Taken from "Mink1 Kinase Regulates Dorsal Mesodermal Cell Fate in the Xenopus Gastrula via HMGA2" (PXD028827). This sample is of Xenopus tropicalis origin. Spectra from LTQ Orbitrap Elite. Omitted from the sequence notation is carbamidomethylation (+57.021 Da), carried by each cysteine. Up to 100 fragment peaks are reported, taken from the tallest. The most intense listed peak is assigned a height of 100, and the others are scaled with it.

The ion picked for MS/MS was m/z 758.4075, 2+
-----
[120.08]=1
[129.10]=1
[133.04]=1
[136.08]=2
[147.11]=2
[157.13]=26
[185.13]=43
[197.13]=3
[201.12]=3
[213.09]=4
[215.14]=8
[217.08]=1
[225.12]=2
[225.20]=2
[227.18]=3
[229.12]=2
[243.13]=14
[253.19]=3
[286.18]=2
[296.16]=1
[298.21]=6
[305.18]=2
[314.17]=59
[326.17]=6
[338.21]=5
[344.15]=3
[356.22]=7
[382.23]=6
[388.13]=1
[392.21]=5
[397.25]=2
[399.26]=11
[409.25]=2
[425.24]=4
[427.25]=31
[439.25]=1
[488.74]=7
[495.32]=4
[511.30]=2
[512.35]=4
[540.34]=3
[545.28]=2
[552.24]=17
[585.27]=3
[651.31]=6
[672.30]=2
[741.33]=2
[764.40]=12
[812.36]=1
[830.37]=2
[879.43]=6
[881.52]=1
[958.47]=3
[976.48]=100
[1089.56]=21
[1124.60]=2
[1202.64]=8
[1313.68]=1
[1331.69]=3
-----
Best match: ALEILPDLVCSSAK
Match confidence: almost certain, 99%
Modified residues: only the fixed ones | Elemental formula: C66H114N16O22S | Monoisotopic mass: 1514.8014 Da | Error: -0.6 ppm | Share of listed intensity explained: 91% | Backbone bonds with an ion: 11 of 13
Labelled peaks: 147.11 y1+, 305.18 y3+, 392.21 y4+, 552.24 y5+, 651.31 y6+, 764.40 y7+, 879.43 y8+, 976.48 y9+, 488.74 y9++, 1089.56 y10+, 545.28 y10++, 1202.64 y11+, 1331.69 y12+, 185.13 b2+, 314.17 b3+, 427.25 b4+, 540.34 b5+, 1124.60 b10+, 129.10 y1-H2O+, 201.12 y2-NH3+, 958.47 y9-H2O+, 1313.68 y12-H2O+, 296.16 b3-H2O+, 409.25 b4-H2O+, 157.13 a2+, 286.18 a3+, 399.26 a4+, 512.35 a5+, 213.09 internal PD, 215.14 internal LE-CO, 225.12 internal LE-H2O, 227.18 internal IL, 229.12 internal DL, 243.13 internal LE, 326.17 internal LPD, 338.21 internal LEI-H2O, 356.22 internal LEI, 425.24 internal PDLV, 439.25 internal ILPD, 585.27 internal PDLVC, 672.30 internal PDLVCS, 133.04 immonium C(cam)